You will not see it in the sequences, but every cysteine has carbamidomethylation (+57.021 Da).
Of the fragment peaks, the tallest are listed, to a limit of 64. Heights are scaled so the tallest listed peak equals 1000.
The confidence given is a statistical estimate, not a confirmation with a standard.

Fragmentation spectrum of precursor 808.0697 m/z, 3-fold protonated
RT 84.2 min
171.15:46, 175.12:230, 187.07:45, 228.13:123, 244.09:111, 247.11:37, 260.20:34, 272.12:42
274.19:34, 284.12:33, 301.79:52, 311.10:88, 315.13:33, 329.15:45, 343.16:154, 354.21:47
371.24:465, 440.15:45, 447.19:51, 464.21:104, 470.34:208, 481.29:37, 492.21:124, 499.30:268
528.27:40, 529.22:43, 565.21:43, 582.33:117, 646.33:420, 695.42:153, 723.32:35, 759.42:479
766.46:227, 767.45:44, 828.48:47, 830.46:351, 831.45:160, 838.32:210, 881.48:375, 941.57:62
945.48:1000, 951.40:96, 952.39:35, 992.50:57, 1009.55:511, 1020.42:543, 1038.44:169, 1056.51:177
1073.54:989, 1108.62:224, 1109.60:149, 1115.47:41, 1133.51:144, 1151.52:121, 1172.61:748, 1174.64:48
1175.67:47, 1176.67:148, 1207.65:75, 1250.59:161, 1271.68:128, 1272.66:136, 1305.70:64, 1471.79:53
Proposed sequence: AAEGYSGSDISIVVQDALM(+15.99)QPVR (secure)
Modifications: oxidation on M19
Elemental formula: C103H168N28O37S
Cleavages seen: 17 of 22
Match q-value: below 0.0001
Protein: vesicle-fusing ATPase (SMACR_07470, A0A8S8ZIG2)
Protein positions: 336-358
Protein's organism: Sordaria macrospora
Peak assignments: 175.12 y1, 187.07 int. EG, 228.13 int. VQ, 244.09 int. QD, 272.12 b3, 274.19 y2, 315.13 int. QDA, 329.15 b4, 343.16 int. VQD, 354.21 y3-NH3, 371.24 y3, 464.21 a5, 481.29 y4-H2O, 492.21 b5, 499.30 y4, 528.27 y9-H2O++, 646.33 y5, 695.42 y6-CH4SO, 759.42 y6, 766.46 y7-CH4SO, 830.46 y7, 838.32 b9, 881.48 y8-CH4SO, 945.48 y8, 951.40 b10, 1009.55 y9-CH4SO, 1020.42 b11-H2O, 1038.44 b11, 1056.51 y9-NH3, 1073.54 y9, 1108.62 y10-CH4SO, 1133.51 b12-H2O, 1151.52 b12, 1172.61 y10, 1250.59 b13, 1271.68 y11, 1471.79 y13

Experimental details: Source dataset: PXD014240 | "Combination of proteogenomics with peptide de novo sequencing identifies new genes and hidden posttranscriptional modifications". The sample was sourced from Sordaria macrospora. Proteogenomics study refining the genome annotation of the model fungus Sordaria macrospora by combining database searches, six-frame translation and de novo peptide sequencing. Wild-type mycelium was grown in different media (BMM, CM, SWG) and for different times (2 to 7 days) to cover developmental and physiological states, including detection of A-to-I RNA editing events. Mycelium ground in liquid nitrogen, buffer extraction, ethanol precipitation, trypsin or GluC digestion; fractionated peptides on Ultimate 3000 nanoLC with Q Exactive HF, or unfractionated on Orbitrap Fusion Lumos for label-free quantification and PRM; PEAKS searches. Recorded for this sample: strain: R19027 (wild type); genotype: wild type; genome: PRJNA391581; material: mycelium; time: 7 days; medium: BMM liquid medium; method: trypsin digestion, pH 8. Digestion was done with trypsin.